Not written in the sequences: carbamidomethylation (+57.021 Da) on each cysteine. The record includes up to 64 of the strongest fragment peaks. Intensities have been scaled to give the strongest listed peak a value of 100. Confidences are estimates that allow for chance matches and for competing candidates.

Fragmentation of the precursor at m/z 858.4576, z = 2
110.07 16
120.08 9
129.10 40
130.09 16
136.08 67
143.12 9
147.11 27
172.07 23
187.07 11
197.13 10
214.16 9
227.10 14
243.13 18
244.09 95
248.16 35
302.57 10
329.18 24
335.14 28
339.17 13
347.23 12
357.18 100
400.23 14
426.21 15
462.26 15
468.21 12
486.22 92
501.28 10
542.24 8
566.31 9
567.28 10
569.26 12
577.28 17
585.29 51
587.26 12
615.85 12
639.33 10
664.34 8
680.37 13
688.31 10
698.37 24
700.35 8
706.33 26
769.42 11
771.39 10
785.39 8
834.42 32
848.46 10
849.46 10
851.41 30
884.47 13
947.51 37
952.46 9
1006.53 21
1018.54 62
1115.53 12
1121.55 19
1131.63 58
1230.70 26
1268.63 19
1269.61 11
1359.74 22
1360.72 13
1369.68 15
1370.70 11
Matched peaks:
| m/z | ion |
|---|---|
| 147.11 | y1 |
| 248.16 | y2 |
| 347.23 | y3 |
| 462.26 | y4 |
| 577.28 | y5 |
| 706.33 | y6 |
| 834.42 | y7 |
| 947.51 | y8 |
| 1018.54 | y9 |
| 1131.63 | y10 |
| 566.31 | y10²⁺ |
| 1230.70 | y11 |
| 615.85 | y11²⁺ |
| 1359.74 | y12 |
| 680.37 | y12²⁺ |
| 187.07 | b2 |
| 244.09 | b3 |
| 357.18 | b4 |
| 486.22 | b5 |
| 585.29 | b6 |
| 698.37 | b7 |
| 769.42 | b8 |
| 1369.68 | b13 |
| 129.10 | y1-H2O |
| 130.09 | y1-NH3 |
| 688.31 | y6-H2O |
| 339.17 | b4-H2O |
| 468.21 | b5-H2O |
| 567.28 | b6-H2O |
| 329.18 | a4 |
| 849.46 | prec-H2O²⁺ |
| 243.13 | internal-LE |
Peptide call: [Acetyl]-SGGLEVLALKEDDVTK
Match confidence: very high
Chemical formula: C74H126N18O28
Precursor error: +1.0 ppm
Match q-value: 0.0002
Observed mass: 1714.901 Da

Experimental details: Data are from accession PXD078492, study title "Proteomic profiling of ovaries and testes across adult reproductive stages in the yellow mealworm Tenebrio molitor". The analysed material came from Tenebrio molitor. Sample conditions: material: ovary; time: 1 days post-eclosion. Proteins were subjected to digestion with trypsin. MS/MS on Q Exactive HF, fragmentation by HCD.